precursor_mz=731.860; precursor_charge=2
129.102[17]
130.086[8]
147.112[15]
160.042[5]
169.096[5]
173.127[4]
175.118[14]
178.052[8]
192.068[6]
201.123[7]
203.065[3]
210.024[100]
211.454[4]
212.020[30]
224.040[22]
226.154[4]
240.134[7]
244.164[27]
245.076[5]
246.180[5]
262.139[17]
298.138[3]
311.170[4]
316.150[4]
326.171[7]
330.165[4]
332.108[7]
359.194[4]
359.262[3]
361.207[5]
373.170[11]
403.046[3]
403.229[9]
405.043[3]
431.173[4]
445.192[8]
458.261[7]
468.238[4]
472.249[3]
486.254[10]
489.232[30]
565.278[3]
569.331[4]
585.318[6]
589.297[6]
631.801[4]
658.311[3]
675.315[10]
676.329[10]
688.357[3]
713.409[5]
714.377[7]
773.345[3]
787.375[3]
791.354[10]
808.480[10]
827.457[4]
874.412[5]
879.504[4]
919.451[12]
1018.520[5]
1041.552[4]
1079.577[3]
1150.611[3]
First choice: LSDEVKDSPMVDK
Assignment confidence: firm
PTMs: none
Elemental formula: C61H103N15O24S
Intensity explained: 30%
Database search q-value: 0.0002
Assigned peaks:
| m/z | ion |
|---|---|
| 129.102 | y1-H2O |
| 130.086 | y1-NH3 |
| 147.112 | y1 |
| 173.127 | a2 |
| 201.123 | b2 |
| 262.139 | y2 |
| 298.138 | b3-H2O |
| 316.150 | b3 |
| 332.108 | internal-SDE |
| 361.207 | y3 |
| 431.173 | internal-SDEV |
| 445.192 | b4 |
| 565.278 | y10-H2O++ |
| 589.297 | y5 |
| 631.801 | y11++ |
| 675.315 | y12++ |
| 676.329 | y6 |
| 773.345 | y7-H2O |
| 787.375 | b7 |
| 791.354 | y7 |
| 874.412 | b8 |
| 919.451 | y8 |
| 1018.520 | y9 |

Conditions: The proteins had been digested by trypsin. The instrument in this experiment was Q Exactive HF.